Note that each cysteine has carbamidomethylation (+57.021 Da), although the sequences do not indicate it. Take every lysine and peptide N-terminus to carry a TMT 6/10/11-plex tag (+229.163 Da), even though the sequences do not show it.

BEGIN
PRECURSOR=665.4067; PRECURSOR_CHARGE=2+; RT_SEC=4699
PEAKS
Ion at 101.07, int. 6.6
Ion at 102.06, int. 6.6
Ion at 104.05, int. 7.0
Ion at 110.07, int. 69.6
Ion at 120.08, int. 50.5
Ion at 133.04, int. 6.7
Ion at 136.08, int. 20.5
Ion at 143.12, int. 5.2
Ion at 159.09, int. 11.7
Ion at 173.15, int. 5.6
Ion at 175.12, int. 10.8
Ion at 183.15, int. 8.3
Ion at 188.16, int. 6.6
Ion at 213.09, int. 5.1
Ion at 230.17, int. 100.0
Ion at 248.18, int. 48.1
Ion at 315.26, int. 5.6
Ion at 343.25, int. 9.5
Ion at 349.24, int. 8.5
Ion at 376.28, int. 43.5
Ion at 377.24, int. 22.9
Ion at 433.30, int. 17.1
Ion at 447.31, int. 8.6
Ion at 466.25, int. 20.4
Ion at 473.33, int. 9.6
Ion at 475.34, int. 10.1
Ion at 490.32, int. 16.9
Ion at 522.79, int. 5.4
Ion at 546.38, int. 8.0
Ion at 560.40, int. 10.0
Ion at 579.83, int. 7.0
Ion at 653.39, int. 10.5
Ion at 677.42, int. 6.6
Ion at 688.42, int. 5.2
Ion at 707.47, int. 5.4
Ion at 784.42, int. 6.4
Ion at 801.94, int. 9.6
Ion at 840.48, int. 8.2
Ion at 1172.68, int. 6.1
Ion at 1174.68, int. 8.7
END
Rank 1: FIYMLGK
Conf.: 99%
Mods: only the fixed ones
Molecular formula: C59[13C]8H106N10[15N]2O13S
Bonds covered: 6 of 6
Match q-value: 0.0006
Taxon: Oreochromis niloticus
Measured neutral mass: 1328.799 Da
Residues the ladder does not order: none
Peak annotations: y1 376.28 | y2 433.30 | y3 546.38 | y4 677.42 | y5 840.48 | b1 377.24 | b2 490.32 | b3 653.39 | b4 784.42 | a1 349.24 | Imm-M 104.05 | Imm-F 120.08 | Imm-Y 136.08 | intact tag 230.17

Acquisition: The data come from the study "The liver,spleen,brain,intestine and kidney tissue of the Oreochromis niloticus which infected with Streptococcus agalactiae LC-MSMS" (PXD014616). Material from Oreochromis niloticus niloticus was analysed. The sample: fraction: 10. Peptides were generated by digestion with trypsin. The instrument was Q Exactive, and the fragmentation method was HCD.